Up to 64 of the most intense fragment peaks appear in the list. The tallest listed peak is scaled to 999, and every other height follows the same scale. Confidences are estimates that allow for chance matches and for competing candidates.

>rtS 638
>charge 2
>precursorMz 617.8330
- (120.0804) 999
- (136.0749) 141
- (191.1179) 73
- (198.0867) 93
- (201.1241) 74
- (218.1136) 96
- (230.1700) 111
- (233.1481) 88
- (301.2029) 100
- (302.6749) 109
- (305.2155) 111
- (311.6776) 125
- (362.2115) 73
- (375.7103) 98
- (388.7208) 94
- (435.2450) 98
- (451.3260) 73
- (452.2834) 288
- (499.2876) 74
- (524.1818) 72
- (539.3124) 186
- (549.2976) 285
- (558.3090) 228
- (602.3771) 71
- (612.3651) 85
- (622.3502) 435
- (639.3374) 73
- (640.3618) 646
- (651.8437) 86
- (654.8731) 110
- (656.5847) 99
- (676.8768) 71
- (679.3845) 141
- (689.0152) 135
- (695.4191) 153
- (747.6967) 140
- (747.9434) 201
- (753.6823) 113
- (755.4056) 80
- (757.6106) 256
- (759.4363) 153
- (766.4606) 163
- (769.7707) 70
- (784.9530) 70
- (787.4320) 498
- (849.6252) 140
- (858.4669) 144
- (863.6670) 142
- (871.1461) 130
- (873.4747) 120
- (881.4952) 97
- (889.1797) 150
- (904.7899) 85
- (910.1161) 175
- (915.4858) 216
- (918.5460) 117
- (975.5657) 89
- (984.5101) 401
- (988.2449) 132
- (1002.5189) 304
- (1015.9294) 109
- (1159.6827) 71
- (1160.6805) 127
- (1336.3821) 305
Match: [TMTpro]-FSTFAGSIT
Conf.: 0.99
Not ruled out: n/a
PTMs: a TMTpro tag on the N-terminus; Theoretical neutral mass: 1233.6566 Da; Backbone bonds with an ion: 7 of 8; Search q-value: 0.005; From protein: Neurofilament medium polypeptide (NEFM, P07197); Protein positions: 412-420; Precursor neutral mass: 1233.651 Da; Stretches of unproven order: I8-T9
Peaks accounted for: 120.08 is Imm-F, 201.12 is int SI, 233.15 is y2, 305.22 is whole tag, 452.28 is b1, 539.31 is b2, 612.37 is a3, 622.35 is b3-H2O, 640.36 is b3, 759.44 is a4, 787.43 is b4, 858.47 is b5, 915.49 is b6, 984.51 is b7-H2O, 1002.52 is b7

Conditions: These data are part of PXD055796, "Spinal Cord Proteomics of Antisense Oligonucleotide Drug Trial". Derived from Homo sapiens. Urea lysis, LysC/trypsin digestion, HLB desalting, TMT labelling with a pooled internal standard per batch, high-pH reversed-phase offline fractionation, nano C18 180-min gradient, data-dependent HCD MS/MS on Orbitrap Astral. Recorded for this sample: run type: fraction series; material: spinal cord tissue; extract: high-pH reversed-phase peptide fraction; fraction: 06. Peptides were produced with trypsin as the protease. Instrument used: Orbitrap Astral. Fragmentation used: HCD.